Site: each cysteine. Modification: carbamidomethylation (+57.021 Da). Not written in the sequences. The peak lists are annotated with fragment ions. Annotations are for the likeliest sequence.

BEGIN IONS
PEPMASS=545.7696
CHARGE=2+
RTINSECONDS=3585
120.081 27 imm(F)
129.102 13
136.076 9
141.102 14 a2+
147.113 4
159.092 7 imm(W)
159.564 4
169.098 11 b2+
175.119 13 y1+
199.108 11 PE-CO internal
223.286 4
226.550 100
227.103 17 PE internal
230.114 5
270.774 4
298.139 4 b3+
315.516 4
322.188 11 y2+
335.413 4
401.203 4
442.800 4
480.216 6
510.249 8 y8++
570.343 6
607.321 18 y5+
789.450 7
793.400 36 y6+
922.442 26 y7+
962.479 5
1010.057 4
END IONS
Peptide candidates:
1. APEWGVEFR, probability 99%
Modified residues: none
Formula: C51H71N13O14
Calculated monoisotopic mass: 1089.5243 Da
Precursor error: +0.3 ppm
Protein match: TATA-binding protein interacting (TIP20) domain-containing protein (FOMPIDRAFT_1061571, S8FI96)
Position in protein: 1208-1216
Residues the ladder does not order: G5-E7

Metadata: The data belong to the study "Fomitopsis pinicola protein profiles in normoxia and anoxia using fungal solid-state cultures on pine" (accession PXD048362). Sample organism: Fomitopsis pinicola. Cleaved with trypsin. Mass spectrometer: Orbitrap Exploris 480.